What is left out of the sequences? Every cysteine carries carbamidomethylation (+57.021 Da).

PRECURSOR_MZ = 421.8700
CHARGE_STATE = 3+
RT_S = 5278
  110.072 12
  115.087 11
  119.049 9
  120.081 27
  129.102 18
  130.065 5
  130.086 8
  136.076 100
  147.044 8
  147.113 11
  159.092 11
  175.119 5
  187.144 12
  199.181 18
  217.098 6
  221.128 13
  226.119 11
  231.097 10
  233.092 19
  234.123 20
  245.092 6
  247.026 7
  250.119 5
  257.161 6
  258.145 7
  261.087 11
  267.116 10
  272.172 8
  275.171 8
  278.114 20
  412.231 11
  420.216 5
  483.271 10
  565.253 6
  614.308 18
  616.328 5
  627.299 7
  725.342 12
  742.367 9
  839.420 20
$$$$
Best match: YNFPQMAHQK
Chance of being right: 99%
Molecular formula: C57H82N16O15S | Theoretical neutral mass: 1262.5866 Da | Protein: Ribonuclease 3 (DROSHA, Q9NRR4) | Protein's organism: Homo sapiens
Annotated peaks: Y immonium (136.076), F immonium (120.081), y7 (839.420), b2 (278.114), y5 (614.308), y1-H2O (129.102), H immonium (110.072), y6-NH3 (725.342), b2-NH3 (261.087), y1 (147.113), internal PQ (226.119), y3 (412.231), y4 (483.271), y6 (742.367), y1-NH3 (130.086), y2 (275.171), y2-NH3 (258.145), y2-H2O (257.161), internal PQMAH (565.253), a2 (250.119), y7++ (420.216)

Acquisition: The sample was prepared from Homo sapiens. Experimental condition: strain: HEK293T; material: cells; method: Q Exactive, data-dependent MS/MS. The digestion used trypsin. Fragmentation: HCD.